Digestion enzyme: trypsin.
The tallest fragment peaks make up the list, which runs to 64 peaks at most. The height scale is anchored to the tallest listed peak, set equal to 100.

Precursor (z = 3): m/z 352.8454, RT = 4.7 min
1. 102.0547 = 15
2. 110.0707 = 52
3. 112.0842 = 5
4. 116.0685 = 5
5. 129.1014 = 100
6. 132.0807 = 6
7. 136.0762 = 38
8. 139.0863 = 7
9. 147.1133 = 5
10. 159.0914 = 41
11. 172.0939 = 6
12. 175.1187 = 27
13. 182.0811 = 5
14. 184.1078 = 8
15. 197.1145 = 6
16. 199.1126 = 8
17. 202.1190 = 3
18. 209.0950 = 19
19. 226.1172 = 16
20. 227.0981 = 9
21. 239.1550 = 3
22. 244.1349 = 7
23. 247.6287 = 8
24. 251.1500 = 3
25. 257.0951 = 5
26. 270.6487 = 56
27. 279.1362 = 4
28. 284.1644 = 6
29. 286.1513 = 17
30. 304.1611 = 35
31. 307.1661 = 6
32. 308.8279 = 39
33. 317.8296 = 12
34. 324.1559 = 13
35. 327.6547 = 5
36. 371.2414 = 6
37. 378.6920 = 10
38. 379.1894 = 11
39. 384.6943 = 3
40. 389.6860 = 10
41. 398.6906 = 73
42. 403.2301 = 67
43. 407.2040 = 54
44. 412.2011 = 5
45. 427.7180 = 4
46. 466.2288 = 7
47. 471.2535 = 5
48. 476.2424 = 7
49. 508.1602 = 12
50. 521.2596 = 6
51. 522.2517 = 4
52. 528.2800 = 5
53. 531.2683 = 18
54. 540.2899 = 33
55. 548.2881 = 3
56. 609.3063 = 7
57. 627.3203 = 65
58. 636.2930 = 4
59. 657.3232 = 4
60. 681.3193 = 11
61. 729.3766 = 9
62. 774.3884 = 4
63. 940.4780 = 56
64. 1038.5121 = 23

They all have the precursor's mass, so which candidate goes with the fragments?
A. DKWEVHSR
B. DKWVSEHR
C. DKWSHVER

Answer: C
Counting the matched b and y ions gives 4 for A, 4 for B and 10 for C.

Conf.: secure
Fragment assignments: y1+ (175.1187) | y2+ (304.1611) | y3+ (403.2301) | y3++ (202.1190) | y4+ (540.2899) | y4++ (270.6487) | y5+ (627.3203) | y6++ (407.2040) | y7++ (471.2535) | b5++ (327.6547) | y2-H2O+ (286.1513) | y5-H2O+ (609.3063) | y6-NH3++ (398.6906) | b2-H2O+ (226.1172) | b3-H2O+ (412.2011) | b5-H2O+ (636.2930) | imm E (102.0547) | imm H (110.0707) | imm W (159.0914)